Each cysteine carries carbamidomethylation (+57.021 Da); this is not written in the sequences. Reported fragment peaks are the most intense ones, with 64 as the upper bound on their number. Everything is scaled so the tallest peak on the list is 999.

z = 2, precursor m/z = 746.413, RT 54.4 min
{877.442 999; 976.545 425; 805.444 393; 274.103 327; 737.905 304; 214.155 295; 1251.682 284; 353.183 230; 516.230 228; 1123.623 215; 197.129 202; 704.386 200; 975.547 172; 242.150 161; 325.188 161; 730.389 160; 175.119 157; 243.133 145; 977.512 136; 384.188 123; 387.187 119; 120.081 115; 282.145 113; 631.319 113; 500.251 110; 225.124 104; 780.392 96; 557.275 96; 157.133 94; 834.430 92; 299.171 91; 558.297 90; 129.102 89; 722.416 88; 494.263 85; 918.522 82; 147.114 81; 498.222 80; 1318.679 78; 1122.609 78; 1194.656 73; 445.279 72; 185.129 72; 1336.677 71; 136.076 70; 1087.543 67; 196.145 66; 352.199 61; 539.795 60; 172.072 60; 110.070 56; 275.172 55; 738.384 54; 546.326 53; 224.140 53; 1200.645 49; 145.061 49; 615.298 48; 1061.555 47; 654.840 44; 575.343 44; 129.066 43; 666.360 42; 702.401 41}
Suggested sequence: QLGAFGITGTTGLQK
Conf.: near certain
Chemical formula: C66H110N18O21
Calculated monoisotopic mass: 1490.8093 Da
Bonds covered: 11 of 14
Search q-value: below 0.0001
Protein's organism: Sordaria macrospora
Neutral mass: 1490.811 Da
Residues whose order the peaks leave open: Q1-L2, G9-T10, G12-L13
Assigned peaks:
| m/z | ion |
|---|---|
| 147.114 | y1 |
| 275.172 | y2 |
| 445.279 | y4 |
| 546.326 | y5 |
| 704.386 | y7 |
| 805.444 | y8 |
| 918.522 | y9 |
| 975.547 | y10 |
| 1122.609 | y11 |
| 242.150 | b2 |
| 299.171 | b3 |
| 129.102 | y1-H2O |
| 224.140 | b2-H2O |
| 225.124 | b2-NH3 |
| 282.145 | b3-NH3 |
| 352.199 | b4-H2O |
| 353.183 | b4-NH3 |
| 500.251 | b5-NH3 |
| 557.275 | b6-NH3 |
| 1087.543 | b12-NH3 |
| 1200.645 | b13-NH3 |
| 214.155 | a2 |
| 737.905 | precursor-NH3²⁺ |
| 120.081 | imm. F |

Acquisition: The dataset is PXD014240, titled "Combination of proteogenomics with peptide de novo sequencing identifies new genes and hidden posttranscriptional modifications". Derived from Sordaria macrospora. Protease: trypsin.